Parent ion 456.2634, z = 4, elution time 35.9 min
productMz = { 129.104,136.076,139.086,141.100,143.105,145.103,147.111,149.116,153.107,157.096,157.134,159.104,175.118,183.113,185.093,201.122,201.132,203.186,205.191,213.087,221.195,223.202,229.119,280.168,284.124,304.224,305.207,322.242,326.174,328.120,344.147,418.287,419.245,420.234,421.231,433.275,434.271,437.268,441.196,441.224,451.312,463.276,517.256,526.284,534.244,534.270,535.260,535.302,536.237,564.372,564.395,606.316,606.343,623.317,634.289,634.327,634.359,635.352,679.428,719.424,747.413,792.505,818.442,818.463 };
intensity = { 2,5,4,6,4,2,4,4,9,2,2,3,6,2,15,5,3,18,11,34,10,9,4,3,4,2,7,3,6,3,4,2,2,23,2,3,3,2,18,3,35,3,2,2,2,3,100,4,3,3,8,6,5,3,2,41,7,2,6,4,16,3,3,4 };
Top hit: (itraq8)-DDVLAPDLDLK(itraq8)
Confidence in the match: almost certain, 99%
Modifications: an iTRAQ 8-plex tag on the N-terminus and an iTRAQ 8-plex tag on K11; Theoretical neutral mass: 1821.0345 Da; Precursor error: -5.5 ppm; Bonds covered: 8 of 10; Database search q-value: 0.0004; Protein match: Titin (TTN, A0ABI8A553); Organism: Felis catus; Neutral mass: 1821.024 Da; Order not shown by the fragments: P6-D7, L8-D9
Fragment assignments:
535.260 → b_2
634.327 → b_3
451.312 → y_1
420.234 → b_1
441.196 → int. PDLD
747.413 → b_4
564.395 → y_2
305.207 → tag ion
792.505 → y_4
818.442 → b_5

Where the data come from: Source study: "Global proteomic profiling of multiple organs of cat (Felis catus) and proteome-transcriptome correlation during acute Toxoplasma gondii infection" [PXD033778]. The material is from Felis catus. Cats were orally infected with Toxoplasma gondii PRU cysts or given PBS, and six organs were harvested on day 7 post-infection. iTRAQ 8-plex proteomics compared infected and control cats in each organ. Conditions of this sample: time: 7 days post-infection. Digestion: trypsin. Instrument of acquisition: TripleTOF 5600.